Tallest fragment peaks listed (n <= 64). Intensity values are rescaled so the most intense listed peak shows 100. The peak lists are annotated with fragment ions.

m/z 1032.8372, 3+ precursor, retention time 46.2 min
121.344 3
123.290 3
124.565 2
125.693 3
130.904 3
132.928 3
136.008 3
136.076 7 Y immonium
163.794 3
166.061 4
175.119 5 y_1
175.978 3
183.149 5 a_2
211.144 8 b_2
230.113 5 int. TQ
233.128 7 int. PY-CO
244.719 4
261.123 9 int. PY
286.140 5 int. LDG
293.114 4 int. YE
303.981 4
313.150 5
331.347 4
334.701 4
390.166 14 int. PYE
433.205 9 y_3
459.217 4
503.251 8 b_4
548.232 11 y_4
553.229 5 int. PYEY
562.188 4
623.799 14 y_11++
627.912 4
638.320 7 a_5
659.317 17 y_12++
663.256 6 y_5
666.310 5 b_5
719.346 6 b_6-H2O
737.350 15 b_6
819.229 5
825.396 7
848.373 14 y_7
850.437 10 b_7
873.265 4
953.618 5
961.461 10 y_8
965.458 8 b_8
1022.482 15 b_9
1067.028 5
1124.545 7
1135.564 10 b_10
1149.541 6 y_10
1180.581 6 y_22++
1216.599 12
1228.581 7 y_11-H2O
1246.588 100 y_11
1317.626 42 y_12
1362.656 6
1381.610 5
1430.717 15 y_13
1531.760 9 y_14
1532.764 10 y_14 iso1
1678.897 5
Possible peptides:
1. LPYEYALDGISNTQTIAPSTLGKDDEER	0.98
Chemical formula: C134H210N34O50 | Mass error: -1.2 ppm | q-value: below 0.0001 | Precursor neutral mass: 3095.490 Da | Residues whose order the peaks leave open: L1-P2, Y3-E4, S11-Q14, S19-T20, G22-K23

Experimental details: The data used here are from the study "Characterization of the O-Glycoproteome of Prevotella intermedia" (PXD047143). The sample derives from Prevotella intermedia ATCC 25611 = DSM 20706. Sample details: strain: ATCC 25611. Digestion protease: trypsin. Which instrument? Orbitrap Fusion Lumos.